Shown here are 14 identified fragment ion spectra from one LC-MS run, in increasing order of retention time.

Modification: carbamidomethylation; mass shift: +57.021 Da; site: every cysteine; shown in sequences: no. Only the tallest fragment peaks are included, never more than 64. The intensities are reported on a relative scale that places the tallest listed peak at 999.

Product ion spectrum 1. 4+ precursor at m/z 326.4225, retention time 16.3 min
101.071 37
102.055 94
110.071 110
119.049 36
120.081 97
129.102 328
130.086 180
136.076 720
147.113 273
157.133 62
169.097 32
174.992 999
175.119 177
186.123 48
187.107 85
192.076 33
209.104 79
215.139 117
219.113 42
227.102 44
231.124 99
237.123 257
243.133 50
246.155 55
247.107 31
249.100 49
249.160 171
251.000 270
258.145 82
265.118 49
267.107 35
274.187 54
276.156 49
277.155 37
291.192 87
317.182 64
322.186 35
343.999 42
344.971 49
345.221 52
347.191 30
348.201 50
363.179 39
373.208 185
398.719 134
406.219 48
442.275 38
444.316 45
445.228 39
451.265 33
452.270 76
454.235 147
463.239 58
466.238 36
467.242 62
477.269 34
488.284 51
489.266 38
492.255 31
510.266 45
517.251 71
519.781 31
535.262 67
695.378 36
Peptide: TYLETGKHPEK
Reliability: confident
Competing matches: none
Formula: C58H91N15O19
Matched intensity: 44%
Residues the ladder does not order: T1-Y2, G6-K7
Peaks accounted for:
102.055: immonium E
110.071: immonium H
129.102: y1-18
130.086: y1-17
136.076: immonium Y
147.113: y1
187.107: y3^2
237.123: a2
247.107: b2-18
258.145: y2-18
265.118: b2
276.156: y2
373.208: y3
398.719: y7^2
454.235: y8-18^2
463.239: y8^2
492.255: y4-18
510.266: y4
519.781: y9^2
695.378: y6

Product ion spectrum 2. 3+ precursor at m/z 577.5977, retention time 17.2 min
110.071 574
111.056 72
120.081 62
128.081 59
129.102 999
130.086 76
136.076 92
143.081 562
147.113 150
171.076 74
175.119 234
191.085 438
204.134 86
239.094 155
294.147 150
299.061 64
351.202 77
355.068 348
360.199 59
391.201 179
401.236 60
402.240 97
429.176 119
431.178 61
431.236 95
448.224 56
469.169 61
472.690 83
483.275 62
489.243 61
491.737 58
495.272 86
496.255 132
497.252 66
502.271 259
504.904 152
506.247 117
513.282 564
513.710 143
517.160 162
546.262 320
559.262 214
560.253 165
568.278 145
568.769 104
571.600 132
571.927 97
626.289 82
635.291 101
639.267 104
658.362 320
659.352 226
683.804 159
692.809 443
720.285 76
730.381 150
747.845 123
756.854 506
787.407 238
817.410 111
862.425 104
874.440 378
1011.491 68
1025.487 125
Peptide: SMKDEEHSEGVAQQR
Reliability: confident
Competing matches: none
Formula: C68H111N23O28S
Matched intensity: 42%
Residues the ladder does not order: S1-M2, G10-V11
Peaks accounted for:
110.071: immonium H
175.119: y1
191.085: a2
429.176: b7^2
431.236: y3
472.690: b8^2
497.252: y9-18^2
502.271: y4
504.904: y13^3
506.247: y9^2
571.600: parent-18^3
571.927: parent-17^3
626.289: y11-18^2
635.291: y11^2
658.362: y6
683.804: y12-18^2
692.809: y12^2
720.285: b6
747.845: y13-18^2
756.854: y13^2
787.407: y7
874.440: y8
1011.491: y9

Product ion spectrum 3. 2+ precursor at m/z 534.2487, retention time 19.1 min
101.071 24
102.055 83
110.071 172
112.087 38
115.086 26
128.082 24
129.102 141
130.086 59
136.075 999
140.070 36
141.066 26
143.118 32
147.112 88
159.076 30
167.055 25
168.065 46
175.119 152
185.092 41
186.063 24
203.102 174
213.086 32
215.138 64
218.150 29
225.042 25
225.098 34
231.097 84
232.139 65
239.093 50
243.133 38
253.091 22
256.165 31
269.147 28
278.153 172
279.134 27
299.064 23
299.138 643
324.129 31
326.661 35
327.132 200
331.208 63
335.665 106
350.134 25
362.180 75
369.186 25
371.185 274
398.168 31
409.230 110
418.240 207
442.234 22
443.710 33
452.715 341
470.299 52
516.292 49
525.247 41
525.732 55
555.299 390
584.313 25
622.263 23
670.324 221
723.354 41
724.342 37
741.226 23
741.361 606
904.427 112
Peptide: YYADHSVGR
Reliability: confident
Competing matches: none
Formula: C47H66N14O15
Matched intensity: 77%
Residues the ladder does not order: none
Peaks accounted for:
110.071: immonium H
112.087: immonium R-17
136.075: immonium Y
175.119: y1
225.098: int. HS
232.139: y2
253.091: int. DH
269.147: y5-18^2
278.153: y5^2
299.138: a2
324.129: int. ADH
326.661: y6-18^2
327.132: b2
331.208: y3
335.665: y6^2
350.134: int. YAD
362.180: y7-18^2
371.185: y7^2
398.168: b3
418.240: y4
443.710: y8-18^2
452.715: y8^2
525.247: parent-18^2
525.732: parent-17^2
555.299: y5
670.324: y6
723.354: y7-18
724.342: y7-17
741.361: y7
904.427: y8

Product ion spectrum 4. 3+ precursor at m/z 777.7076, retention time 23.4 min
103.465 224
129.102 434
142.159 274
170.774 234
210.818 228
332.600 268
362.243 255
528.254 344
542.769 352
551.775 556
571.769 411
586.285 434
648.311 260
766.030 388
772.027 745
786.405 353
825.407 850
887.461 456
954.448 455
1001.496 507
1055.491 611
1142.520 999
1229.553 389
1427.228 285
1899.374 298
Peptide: SSVSRPATTNTSSTEGNYESKK
Reliability: probable
Competing matches: none
Formula: C94H155N29O40
Matched intensity: 77%
Residues the ladder does not order: S1-T8, G16-E19, S20-K22
Peaks accounted for:
129.102: y1-18
362.243: y3
528.254: y9^2
542.769: b11-18^2
551.775: b11^2
571.769: y10^2
586.285: b12-18^2
772.027: parent-17^3
786.405: b8
825.407: y7
887.461: b9
954.448: y8
1001.496: b10
1055.491: y9
1142.520: y10
1229.553: y11

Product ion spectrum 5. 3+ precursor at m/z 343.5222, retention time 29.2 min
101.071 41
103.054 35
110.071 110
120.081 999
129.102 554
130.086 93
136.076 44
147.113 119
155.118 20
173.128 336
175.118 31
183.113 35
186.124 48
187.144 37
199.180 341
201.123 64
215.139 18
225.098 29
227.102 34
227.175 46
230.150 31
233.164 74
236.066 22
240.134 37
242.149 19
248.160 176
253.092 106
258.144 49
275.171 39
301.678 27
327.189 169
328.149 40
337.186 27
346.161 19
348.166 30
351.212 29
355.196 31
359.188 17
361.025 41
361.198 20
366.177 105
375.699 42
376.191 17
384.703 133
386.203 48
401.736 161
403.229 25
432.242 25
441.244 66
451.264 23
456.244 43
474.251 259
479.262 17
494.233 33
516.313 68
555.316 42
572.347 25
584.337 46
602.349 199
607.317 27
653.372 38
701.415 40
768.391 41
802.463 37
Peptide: FIDHLQQK
Reliability: confident
Competing matches: none
Formula: C47H73N13O13
Matched intensity: 52%
Residues the ladder does not order: none
Peaks accounted for:
101.071: immonium Q
110.071: immonium H
120.081: immonium F
129.102: y1-18
130.086: y1-17
147.113: y1
233.164: a2
258.144: y2-17
275.171: y2
327.189: y5^2
366.177: int. IDH
375.699: y6-18^2
384.703: y6^2
386.203: y3-17
403.229: y3
432.242: y7-18^2
441.244: y7^2
479.262: int. IDHL
494.233: int. DHLQ
516.313: y4
653.372: y5
768.391: y6
Likely also present: LITVKPETK [z=3] - b2 227.175, y2 248.160, y4 474.251, y5 602.349, y6 701.415, y7 802.463

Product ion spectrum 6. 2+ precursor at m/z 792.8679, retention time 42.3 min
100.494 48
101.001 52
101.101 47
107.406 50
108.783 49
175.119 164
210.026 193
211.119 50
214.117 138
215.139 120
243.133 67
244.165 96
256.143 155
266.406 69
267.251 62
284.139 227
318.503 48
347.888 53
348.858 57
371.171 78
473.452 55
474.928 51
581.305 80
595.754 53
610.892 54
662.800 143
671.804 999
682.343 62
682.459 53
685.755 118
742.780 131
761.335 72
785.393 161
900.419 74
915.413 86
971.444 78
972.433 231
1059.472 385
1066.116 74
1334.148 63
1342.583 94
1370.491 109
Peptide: ELPWSGGSSESSHPK
Reliability: probable
Competing matches: none
Formula: C68H101N19O25
Matched intensity: 51%
Residues the ladder does not order: E1-L2, P3-W4, G7-H13, P14-K15
Peaks accounted for:
215.139: a2
243.133: b2
244.165: y2
256.143: int. PW-28
284.139: int. PW
371.171: int. PWS
662.800: y13-18^2
671.804: y13^2
915.413: y9
972.433: y10
1059.472: y11

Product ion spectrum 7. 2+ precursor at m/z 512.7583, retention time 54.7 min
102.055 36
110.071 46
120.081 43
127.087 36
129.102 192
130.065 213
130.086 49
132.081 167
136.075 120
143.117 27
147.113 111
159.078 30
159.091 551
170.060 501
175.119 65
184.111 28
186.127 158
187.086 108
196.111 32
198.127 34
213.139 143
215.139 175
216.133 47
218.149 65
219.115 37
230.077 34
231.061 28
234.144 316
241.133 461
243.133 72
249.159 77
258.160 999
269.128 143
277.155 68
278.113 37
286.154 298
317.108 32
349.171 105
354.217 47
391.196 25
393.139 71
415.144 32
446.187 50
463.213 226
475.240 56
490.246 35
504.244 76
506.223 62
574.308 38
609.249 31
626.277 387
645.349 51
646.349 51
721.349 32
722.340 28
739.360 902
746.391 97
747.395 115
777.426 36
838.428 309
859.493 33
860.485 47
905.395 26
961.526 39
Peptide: WVIYNDSK
Reliability: confident
Competing matches: none
Formula: C48H69N11O14
Matched intensity: 61%
Residues the ladder does not order: none
Peaks accounted for:
129.102: y1-18
130.086: y1-17
136.075: immonium Y
147.113: y1
159.091: immonium W
216.133: y2-18
230.077: int. ND
234.144: y2
249.159: int. IY-28
258.160: a2
277.155: int. IY
278.113: int. YN
286.154: b2
317.108: int. NDS
349.171: y3
391.196: int. IYN
393.139: int. YND
446.187: y4-17
463.213: y4
504.244: parent-17^2
506.223: int. IYND
609.249: y5-17
626.277: y5
721.349: y6-18
722.340: y6-17
739.360: y6
838.428: y7

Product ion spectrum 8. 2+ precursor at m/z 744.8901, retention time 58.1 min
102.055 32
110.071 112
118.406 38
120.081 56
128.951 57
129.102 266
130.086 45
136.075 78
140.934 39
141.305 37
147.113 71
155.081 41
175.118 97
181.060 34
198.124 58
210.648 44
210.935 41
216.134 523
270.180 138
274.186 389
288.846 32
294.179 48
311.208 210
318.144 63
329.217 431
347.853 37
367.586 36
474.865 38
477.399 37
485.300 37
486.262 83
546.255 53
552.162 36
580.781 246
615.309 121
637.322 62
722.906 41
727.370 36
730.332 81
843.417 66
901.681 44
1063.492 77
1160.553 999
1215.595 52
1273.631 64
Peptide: SKIPGYLDEPDVR
Reliability: confident
Competing matches: none
Formula: C66H105N17O22
Matched intensity: 72%
Residues the ladder does not order: S1-K2, G5-Y6, P10-D11
Peaks accounted for:
102.055: immonium E
136.075: immonium Y
155.081: int. PG
175.118: y1
198.124: b2-18
216.134: b2
274.186: y2
311.208: b3-18
318.144: int. PGY
329.217: b3
486.262: y4
546.255: int. PGYLD
580.781: y10^2
615.309: y5
637.322: y11^2
730.332: y6
843.417: y7
1063.492: y9
1160.553: y10
1273.631: y11

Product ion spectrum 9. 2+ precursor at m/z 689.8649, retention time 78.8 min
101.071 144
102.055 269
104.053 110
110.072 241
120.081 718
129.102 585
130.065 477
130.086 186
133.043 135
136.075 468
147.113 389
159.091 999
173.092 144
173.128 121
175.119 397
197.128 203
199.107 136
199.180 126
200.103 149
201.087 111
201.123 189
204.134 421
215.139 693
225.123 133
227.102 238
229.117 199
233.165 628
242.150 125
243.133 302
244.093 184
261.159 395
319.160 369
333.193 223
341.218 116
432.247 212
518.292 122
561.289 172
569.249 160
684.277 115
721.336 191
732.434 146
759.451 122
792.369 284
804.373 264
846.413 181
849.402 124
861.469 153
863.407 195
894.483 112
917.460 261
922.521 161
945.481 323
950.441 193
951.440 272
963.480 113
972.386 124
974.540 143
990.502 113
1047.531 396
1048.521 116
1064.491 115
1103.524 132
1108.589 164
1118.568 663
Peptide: LFAGEETLETLR
Reliability: confident
Competing matches: none
Formula: C61H99N15O21
Matched intensity: 24%
Residues the ladder does not order: L1-F2, E6-L8, E9-L11
Peaks accounted for:
102.055: immonium E
120.081: immonium F
175.119: y1
233.165: a2
261.159: b2
518.292: y4
861.469: y7
990.502: y8
1047.531: y9
1118.568: y10

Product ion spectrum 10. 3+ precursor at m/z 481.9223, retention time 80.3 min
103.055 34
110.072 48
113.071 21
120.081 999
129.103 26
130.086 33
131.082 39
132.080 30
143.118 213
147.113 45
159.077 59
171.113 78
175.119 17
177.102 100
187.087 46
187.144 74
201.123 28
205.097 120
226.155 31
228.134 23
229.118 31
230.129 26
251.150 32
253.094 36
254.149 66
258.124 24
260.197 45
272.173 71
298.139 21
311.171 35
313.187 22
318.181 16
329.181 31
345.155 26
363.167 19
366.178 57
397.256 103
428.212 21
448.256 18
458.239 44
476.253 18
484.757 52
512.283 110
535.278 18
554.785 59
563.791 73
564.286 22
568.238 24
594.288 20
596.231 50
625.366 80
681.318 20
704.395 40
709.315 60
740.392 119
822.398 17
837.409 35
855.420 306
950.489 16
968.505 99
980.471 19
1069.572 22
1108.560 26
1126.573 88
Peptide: FGIGTIDDIDHLK
Reliability: confident
Competing matches: none
Formula: C65H102N16O21
Matched intensity: 81%
Residues the ladder does not order: F1-G2
Peaks accounted for:
110.072: immonium H
120.081: immonium F
129.103: y1-18
130.086: y1-17
131.082: int. GT-28
143.118: int. GI-28
147.113: y1
159.077: int. GT
171.113: int. GI
177.102: a2
187.087: b2-18
201.123: int. ID-28
205.097: b2
228.134: int. GIG
229.118: int. ID
251.150: int. HL
253.094: int. DH
260.197: y2
313.187: y5^2
318.181: b3
329.181: int. GIGT
366.178: int. IDH
397.256: y3
428.212: y7^2
448.256: a5
458.239: b5-18
476.253: b5
484.757: y8^2
512.283: y4
535.278: y9^2
554.785: y10-18^2
563.791: y10^2
625.366: y5
740.392: y6
837.409: y7-18
855.420: y7
950.489: y8-18
968.505: y8
1108.560: y10-18
1126.573: y10

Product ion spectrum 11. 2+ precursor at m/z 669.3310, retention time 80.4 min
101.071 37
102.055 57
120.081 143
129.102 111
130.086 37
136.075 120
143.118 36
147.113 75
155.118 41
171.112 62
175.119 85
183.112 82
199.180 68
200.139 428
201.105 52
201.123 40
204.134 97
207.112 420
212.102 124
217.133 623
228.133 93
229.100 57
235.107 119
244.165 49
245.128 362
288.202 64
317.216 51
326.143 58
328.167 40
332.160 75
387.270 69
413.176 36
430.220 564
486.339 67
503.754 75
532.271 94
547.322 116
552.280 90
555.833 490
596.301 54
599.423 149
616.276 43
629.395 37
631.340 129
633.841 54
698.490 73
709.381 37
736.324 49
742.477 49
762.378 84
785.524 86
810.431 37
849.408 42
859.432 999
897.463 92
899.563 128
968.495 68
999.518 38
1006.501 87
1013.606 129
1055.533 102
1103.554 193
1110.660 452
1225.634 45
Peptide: SFPFPMVSSNPK
Reliability: confident
Competing matches: none
Formula: C62H92N14O17S
Matched intensity: 40%
Residues the ladder does not order: S1-F2, S8-N10
Peaks accounted for:
120.081: immonium F
129.102: y1-18
130.086: y1-17
147.113: y1
207.112: a2
235.107: b2
244.165: y2
328.167: int. PMV
332.160: b3
430.220: y8^2
503.754: y9^2
532.271: y5
552.280: y10^2
616.276: int. PMVSSN
631.340: y6
762.378: y7
859.432: y8
1006.501: y9
1103.554: y10

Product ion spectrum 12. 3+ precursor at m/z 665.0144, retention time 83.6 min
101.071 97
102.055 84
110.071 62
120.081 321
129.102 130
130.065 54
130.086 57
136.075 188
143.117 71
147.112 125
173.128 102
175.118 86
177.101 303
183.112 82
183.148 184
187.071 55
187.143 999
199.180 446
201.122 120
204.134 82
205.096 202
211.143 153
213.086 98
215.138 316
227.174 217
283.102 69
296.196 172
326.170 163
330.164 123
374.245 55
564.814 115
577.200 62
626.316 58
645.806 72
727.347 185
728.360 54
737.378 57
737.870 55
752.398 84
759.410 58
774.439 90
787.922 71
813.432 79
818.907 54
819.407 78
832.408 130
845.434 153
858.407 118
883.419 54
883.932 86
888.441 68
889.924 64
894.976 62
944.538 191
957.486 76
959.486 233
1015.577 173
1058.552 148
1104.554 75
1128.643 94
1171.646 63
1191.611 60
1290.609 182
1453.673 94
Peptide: GFVDAAQISM(ox)HGLYLGGLK
Reliability: probable
Competing matches: LLEYGNMLVAEQDNVKR isolated at M+1 [unlikely]
The fragments do not clearly separate these candidates.
Formula: C90H141N23O26S
Matched intensity: 28%
Residues the ladder does not order: G1-F2, A6-I8, S9-L15, G16-L18
Peaks accounted for (first sequence):
101.071: immonium Q
110.071: immonium H
120.081: immonium F
129.102: y1-18
130.086: y1-17
136.075: immonium Y
147.112: y1
177.101: a2
205.096: b2
374.245: y4
752.398: y14^2
787.922: y15^2
813.432: y16-64^2
845.434: y16^2
858.407: b17-18^2
894.976: y17^2
959.486: y18-18^2
1191.611: y11

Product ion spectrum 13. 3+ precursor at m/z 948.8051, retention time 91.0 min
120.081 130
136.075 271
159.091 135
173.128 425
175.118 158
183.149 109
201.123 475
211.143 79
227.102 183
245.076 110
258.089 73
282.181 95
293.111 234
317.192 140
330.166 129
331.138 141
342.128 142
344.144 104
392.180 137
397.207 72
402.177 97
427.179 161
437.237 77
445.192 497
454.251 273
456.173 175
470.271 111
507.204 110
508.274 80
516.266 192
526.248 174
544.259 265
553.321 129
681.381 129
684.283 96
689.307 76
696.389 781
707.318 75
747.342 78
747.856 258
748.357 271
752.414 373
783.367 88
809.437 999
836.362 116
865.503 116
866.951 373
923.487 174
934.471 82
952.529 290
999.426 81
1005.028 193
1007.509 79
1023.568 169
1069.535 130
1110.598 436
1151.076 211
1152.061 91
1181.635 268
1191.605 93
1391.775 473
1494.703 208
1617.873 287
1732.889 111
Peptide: SLEDVYEYIDPEPLASASIAQVHAAR
Reliability: confident
Competing matches: none
Formula: C126H194N32O43
Matched intensity: 84%
Residues the ladder does not order: S1-L2, P11-E12, P13-L14
Peaks accounted for:
136.075: immonium Y
173.128: a2
175.118: y1
183.149: int. PL-28
201.123: b2
211.143: int. PL
227.102: int. PE
245.076: int. ED
282.181: int. PLA
293.111: int. YE
317.192: y3
330.166: b3
342.128: int. DPE
344.144: int. EDV
392.180: int. VYE
427.179: b4-18
437.237: int. PEPL
445.192: b4
454.251: y4
456.173: int. YEY
507.204: int. EDVY
508.274: int. PEPLA
516.266: a5
526.248: b5-18
544.259: b5
553.321: y5
681.381: y6
689.307: b6-18
696.389: y14^2
707.318: b6
752.414: y7
809.437: y16^2
836.362: b7
865.503: y8
866.951: y17^2
923.487: y18^2
952.529: y9
999.426: b8
1005.028: y19^2
1023.568: y10
1069.535: y20^2
1110.598: y11
1151.076: y21^2
1181.635: y12
1191.605: y22-18^2
1391.775: y14
1617.873: y16
1732.889: y17

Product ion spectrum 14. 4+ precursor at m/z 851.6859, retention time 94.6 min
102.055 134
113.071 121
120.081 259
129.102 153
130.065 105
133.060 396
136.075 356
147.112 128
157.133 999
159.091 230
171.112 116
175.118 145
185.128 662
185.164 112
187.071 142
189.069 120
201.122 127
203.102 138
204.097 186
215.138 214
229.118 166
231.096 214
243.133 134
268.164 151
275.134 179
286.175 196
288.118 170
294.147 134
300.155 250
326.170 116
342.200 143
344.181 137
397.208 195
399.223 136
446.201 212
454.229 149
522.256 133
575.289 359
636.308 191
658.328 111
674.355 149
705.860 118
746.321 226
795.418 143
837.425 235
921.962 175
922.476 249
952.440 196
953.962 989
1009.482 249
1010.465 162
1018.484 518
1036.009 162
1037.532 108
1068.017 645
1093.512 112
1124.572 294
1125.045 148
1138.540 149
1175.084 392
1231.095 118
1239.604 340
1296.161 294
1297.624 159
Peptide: ALTEGLEVLETLVEPNTEKIDVMNKDEVM(ox)K
Reliability: probable
Competing matches: none
Formula: C146H247N35O53S2
Matched intensity: 63%
Residues the ladder does not order: A1-L2, E4-L9, T11-L12, P15-V22, M23-D26, E27-V28
Peaks accounted for:
102.055: immonium E
129.102: y1-18
147.112: y1
157.133: a2
171.112: int. GL
185.128: b2
187.071: int. EG
201.122: int. EV-28
203.102: int. TE-28
215.138: int. LT
229.118: int. EV
231.096: int. TE
243.133: int. LE
268.164: b3-18
286.175: b3
288.118: int. TEG
294.147: y2
300.155: int. EGL
326.170: int. VEP
342.200: int. LEV
344.181: int. LTE
397.208: b4-18
399.223: int. GLEV
454.229: b5-18
522.256: y4
636.308: y16^3
795.418: b8-18
921.962: y16-64^2
953.962: y16^2
1009.482: y17-18^2
1010.465: y8
1018.484: y17^2
1037.532: b28^3
1068.017: y18^2
1175.084: y20^2
1231.095: y21-17^2
1239.604: y21^2

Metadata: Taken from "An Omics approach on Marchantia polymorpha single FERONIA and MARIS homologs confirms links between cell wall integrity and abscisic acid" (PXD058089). The sample was taken from Marchantia polymorpha. The sample: run type: fraction series; material: thallus with rhizoids; pooled conditions: Tak-1, Tak-2, Mpfer-1, Mpmri-1; extract: strong cation exchange fractionation; fraction: SCX fraction 8. Digestion: trypsin. For these measurements the instrument was Q Exactive Plus and fragmentation was done by HCD.